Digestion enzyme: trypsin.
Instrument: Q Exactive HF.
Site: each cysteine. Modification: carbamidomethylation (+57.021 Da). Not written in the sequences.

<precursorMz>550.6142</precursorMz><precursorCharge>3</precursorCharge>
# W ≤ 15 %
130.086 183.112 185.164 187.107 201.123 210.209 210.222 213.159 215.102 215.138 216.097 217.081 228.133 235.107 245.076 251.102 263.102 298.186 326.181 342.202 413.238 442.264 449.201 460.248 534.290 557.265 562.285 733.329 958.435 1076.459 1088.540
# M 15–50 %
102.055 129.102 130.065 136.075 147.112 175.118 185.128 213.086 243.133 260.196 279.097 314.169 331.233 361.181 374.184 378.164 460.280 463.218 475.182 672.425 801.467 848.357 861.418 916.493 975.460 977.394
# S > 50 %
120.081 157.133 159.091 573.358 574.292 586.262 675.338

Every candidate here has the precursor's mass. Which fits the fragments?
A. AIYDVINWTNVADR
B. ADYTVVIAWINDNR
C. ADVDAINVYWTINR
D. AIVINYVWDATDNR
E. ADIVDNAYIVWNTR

A. For the b and y ions, the match counts are 11 for A, 1 for B, 1 for C, 2 for D and 2 for E.

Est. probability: 99%
Matched peaks: y1 +R = 175.118; y3 +AD = 361.181; y4 +V = 460.248; y5 +N = 574.292; y6 +T = 675.338; y7 +W = 861.418; y8 +N = 975.460; y9 +I = 1088.540; b2 +AI = 185.128; b4 +YD = 463.218; b5 +V = 562.285; y5-17 = 557.265; y8-17 = 958.435; a2 = 157.133; a5 = 534.290; int YDV = 378.164; Imm-Y = 136.075; Imm-W = 159.091